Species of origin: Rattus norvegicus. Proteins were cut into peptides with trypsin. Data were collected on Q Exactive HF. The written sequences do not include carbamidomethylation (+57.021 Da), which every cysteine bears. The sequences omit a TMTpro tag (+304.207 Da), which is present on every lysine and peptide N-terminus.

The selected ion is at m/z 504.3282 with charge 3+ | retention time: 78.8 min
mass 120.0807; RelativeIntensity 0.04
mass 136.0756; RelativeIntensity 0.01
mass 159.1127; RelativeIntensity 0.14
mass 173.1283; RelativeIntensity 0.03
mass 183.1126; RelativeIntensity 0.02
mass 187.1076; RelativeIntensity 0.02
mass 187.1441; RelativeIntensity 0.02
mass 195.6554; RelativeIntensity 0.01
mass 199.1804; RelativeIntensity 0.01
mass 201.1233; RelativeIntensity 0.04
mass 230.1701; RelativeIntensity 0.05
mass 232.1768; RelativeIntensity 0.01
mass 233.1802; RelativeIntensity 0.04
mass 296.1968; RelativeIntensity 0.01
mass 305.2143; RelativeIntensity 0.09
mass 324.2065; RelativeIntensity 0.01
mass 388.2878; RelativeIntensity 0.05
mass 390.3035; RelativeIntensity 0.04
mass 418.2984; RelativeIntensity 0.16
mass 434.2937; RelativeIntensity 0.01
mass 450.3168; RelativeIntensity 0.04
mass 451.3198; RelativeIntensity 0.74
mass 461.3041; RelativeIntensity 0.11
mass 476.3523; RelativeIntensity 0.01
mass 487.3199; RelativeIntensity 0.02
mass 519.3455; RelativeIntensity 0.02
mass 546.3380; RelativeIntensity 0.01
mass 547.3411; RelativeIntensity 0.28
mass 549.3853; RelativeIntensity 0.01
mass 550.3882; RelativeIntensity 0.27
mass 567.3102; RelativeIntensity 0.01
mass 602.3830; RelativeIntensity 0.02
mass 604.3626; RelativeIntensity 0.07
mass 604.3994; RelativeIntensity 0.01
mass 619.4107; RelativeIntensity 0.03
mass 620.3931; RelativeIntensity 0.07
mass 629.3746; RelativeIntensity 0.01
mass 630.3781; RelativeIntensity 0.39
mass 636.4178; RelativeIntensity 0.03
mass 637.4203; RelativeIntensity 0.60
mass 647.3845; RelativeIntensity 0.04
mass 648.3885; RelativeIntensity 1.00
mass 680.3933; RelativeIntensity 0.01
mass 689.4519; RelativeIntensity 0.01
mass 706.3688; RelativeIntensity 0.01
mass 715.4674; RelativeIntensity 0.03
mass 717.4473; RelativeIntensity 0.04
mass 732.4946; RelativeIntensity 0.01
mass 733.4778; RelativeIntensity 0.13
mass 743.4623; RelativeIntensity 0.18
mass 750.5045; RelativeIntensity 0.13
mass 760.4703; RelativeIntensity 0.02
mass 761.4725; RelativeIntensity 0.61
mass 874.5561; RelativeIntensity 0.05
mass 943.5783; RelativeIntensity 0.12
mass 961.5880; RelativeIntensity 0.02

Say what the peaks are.
y1+ +K (451.32), y2+ +V (550.39), y3+ +S (637.42), y4+ +I (750.50), b1+ +I (418.30), b2+ +E (547.34), b3+ +T (648.39), b4+ +I (761.47), b5+ +I (874.56), b6+ +S (961.59), y1-NH3+ (434.29), y3-H2O+ (619.41), y4-H2O+ (732.49), y4-NH3+ (733.48), b3-H2O+ (630.38), b4-H2O+ (743.46), b6-H2O+ (943.58), a1+ (390.30), a2+ (519.35), a3+ (620.39), int. SV-CO (159.11), int. IS-CO (173.13), int. IS-H2O (183.11), int. SV (187.11), int. IS (201.12), tag ion (305.21)

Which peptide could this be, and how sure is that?
IETIISVK
Match confidence: 0.99

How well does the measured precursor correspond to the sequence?
The error is 0.0 ppm relative to the theoretical m/z of 504.3282.

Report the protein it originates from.
Tetraspanin-2 (Tspan2, Q9JJW1), residues 178 to 185.

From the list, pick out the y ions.
y1, y2, y3 and y4.